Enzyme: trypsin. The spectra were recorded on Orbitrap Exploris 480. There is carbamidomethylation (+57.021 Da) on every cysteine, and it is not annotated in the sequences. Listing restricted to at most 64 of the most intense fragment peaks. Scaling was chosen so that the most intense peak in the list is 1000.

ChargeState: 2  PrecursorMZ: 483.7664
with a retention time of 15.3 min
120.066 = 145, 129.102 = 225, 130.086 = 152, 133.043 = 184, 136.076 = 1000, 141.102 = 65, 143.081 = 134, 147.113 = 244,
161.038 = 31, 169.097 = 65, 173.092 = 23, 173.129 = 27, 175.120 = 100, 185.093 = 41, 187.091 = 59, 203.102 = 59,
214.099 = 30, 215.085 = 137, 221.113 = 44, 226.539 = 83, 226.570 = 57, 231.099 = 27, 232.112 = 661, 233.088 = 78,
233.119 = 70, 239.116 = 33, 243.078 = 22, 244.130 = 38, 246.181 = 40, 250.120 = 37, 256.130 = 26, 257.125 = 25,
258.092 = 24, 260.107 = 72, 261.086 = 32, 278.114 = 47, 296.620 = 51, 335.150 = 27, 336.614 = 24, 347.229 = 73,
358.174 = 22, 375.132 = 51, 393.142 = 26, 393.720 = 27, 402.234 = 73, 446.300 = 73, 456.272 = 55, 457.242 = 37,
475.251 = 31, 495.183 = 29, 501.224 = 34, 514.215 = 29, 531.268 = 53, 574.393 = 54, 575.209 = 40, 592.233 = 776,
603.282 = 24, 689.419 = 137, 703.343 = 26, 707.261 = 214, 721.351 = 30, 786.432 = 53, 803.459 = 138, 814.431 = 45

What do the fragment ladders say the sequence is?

The precursor, m/z 483.7664 with charge state 2+, has neutral mass 965.518 Da.

Start at 19.018 (water plus a proton) and follow the y series from the C-terminus:
y1 147.113: +128.095 = K
y2 246.181: +99.068 = V
y3 347.229: +101.048 = T
y4 446.300: +99.071 = V
y5 574.393: +128.093 = K
y6 689.419: +115.026 = D
y7 803.459: +114.040 = N
Beyond the last y ion, up to the whole peptide (MH+): 163.07 = Y

Reading the b ions from the N-terminus, with a proton (1.007) as the start:
b2 278.114: +277.107 = a gap that could be N + Y
b3 393.142: +115.028 = D
b 721.351: +328.209 = an unread stretch
From the end of the b ladder to the whole peptide (MH+, less water): 227.16 = a gap that could be K + V

We match the spectrum to YNDKVTVK, calculated mass 965.518 Da.

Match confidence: 99%
Interpreted peaks: 129.102 = y1-H2O, 130.086 = y1-NH3, 136.076 = imm(Y), 147.113 = y1, 246.181 = y2, 250.120 = a2, 260.107 = b2-H2O, 261.086 = b2-NH3, 278.114 = b2, 347.229 = y3, 358.174 = internal NDK, 375.132 = b3-H2O, 393.142 = b3, 393.720 = y7-NH3 2+, 402.234 = y7 2+, 446.300 = y4, 457.242 = internal NDKV, 475.251 = p-NH3 2+, 574.393 = y5, 603.282 = b5-NH3, 689.419 = y6, 703.343 = b6-H2O, 721.351 = b6, 786.432 = y7-NH3, 803.459 = y7